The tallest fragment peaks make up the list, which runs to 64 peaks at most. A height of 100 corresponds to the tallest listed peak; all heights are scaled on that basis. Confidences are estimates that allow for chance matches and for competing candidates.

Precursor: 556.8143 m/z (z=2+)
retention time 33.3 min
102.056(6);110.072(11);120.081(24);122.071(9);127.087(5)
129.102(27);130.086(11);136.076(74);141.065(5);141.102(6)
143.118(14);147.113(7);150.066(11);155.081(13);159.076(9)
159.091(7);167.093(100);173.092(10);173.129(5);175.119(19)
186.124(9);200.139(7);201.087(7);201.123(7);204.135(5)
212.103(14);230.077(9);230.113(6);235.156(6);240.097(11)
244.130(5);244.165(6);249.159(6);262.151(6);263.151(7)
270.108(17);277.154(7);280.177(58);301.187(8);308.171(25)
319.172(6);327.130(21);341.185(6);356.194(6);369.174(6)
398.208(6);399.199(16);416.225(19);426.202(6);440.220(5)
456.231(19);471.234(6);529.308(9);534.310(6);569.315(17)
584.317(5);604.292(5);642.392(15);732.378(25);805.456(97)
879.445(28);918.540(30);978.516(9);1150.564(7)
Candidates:
#1 [+57.0215]-HIYLLPSGR, probability 50%
#2 H[+57.0215]IYLLPSGR, probability 40%
Source protein: Aspartate aminotransferase, cytoplasmic (GOT1, P08906)
Organism: Equus caballus
Measured neutral mass: 1111.614 Da
Annotated peaks (first sequence): Imm-H = 110.072, Imm-Y = 136.076, a1 = 167.093, y1 = 175.119, internal IY-CO = 249.159, internal IY = 277.154, a2 = 280.177, b2 = 308.171, y3 = 319.172, y4-NH3 = 399.199, y4 = 416.225, b3 = 471.234, y5 = 529.308, b4 = 584.317, y6 = 642.392, y7 = 805.456, y8 = 918.540

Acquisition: In terms of species, the sample is from Equus caballus. The study examines how the proteome and transcriptome of the equine embryo change during maternal recognition of pregnancy. Embryos were collected by uterine flushing from mares on days 10 to 13 after ovulation, and proteins were compared mainly between small (≤5 mm) and large (≥7 mm) embryos. Sample details: material: embryo (conceptus). Digest: trypsin. The instrument in this experiment was Q Exactive HF; ions were fragmented by HCD.